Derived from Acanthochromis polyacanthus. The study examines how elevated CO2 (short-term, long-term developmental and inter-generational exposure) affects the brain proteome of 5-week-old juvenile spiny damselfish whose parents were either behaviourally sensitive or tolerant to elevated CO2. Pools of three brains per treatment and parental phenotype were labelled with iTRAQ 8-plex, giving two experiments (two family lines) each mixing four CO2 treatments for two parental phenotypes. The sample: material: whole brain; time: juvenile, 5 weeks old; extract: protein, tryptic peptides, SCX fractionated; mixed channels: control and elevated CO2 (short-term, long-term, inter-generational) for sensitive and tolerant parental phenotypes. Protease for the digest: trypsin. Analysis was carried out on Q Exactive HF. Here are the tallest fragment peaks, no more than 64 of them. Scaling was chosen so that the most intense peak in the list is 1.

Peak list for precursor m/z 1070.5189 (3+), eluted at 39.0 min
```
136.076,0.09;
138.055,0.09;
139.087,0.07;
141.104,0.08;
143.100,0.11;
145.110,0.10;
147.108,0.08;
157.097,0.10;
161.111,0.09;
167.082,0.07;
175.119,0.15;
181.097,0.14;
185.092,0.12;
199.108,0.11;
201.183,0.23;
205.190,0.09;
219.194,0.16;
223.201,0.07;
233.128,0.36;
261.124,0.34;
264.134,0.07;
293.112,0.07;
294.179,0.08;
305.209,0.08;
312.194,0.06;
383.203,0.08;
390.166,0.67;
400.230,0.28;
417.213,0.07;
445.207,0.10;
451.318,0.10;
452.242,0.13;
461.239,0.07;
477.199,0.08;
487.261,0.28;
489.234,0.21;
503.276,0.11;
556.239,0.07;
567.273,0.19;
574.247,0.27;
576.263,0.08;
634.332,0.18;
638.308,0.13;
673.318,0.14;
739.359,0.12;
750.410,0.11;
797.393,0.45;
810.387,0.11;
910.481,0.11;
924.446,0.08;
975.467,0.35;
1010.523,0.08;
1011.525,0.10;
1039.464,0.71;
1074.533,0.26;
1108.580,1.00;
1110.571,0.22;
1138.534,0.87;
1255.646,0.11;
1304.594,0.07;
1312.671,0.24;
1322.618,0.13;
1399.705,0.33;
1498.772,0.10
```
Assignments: immonium Y (136.08); int PS-CO (157.10); int PS-H2O (167.08); y1 (175.12); int PT-H2O (181.10); int PS (185.09); int PT (199.11); int PY-CO (233.13); int PY (261.12); int YE (293.11); int PTI-H2O (294.18); int PTI (312.19); y4-NH3 (383.20); int PYE (390.17); y4 (400.23); int PSPY (445.21); b1 (452.24); int SPYE (477.20); y5 (487.26); int PYEV (489.23); b2-CH4SO (503.28); b2 (567.27); int PSPYE (574.25); int PYEVS (576.26); y6 (634.33); b3 (638.31); int PSPYEV (673.32); b4 (739.36); y7 (797.39); b5 (810.39); y8 (910.48); b6 (924.45); b7-CH4SO (975.47); y9 (1011.53); b7 (1039.46); b8-CH4SO (1074.53); y10 (1108.58); b8 (1138.53); y11 (1255.65); b10-H2O (1304.59); y12 (1312.67); b10 (1322.62); y13 (1399.71); y14 (1498.77)
Candidate sequences:
* [iTRAQ8plex]-M[Oxidation]DATANDVPSPYEVSGFPTIYFSPAGR, 99%
Elemental formula: C137[13C]7H213N34[15N]O46S
Protein's organism: Acanthochromis polyacanthus
Neutral mass: 3208.535 Da
Order not fixed by the main ion series: P9-S10, P11-E13, P24-G26